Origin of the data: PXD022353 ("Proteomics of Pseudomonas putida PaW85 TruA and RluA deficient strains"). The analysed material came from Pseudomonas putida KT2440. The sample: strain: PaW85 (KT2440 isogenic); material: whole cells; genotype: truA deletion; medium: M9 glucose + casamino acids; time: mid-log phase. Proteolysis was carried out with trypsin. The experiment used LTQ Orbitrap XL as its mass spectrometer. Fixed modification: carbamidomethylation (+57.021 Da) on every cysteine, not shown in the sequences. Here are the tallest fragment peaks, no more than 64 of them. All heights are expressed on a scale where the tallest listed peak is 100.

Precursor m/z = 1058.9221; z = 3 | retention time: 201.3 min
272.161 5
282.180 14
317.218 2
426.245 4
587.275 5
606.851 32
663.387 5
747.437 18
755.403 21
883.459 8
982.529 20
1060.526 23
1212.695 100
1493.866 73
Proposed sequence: TAVAAQNVQVSSGQLGGLPALPGTQLNATIIGK (confidence 0.65); TAVAAQNVQVSSGQLGGLPAIPGTQLNATIIGK (confidence 0.25)
Observed mass: 3173.744 Da
Ion assignments, taking the likeliest candidate:
272.161 5 b3
282.180 14 internal LPA
317.218 2 y3
426.245 4 none
587.275 5 none
606.851 32 y12++
663.387 5 y13++
747.437 18 y15++
755.403 21 b8
883.459 8 b9
982.529 20 b10
1060.526 23 none
1212.695 100 y12
1493.866 73 y15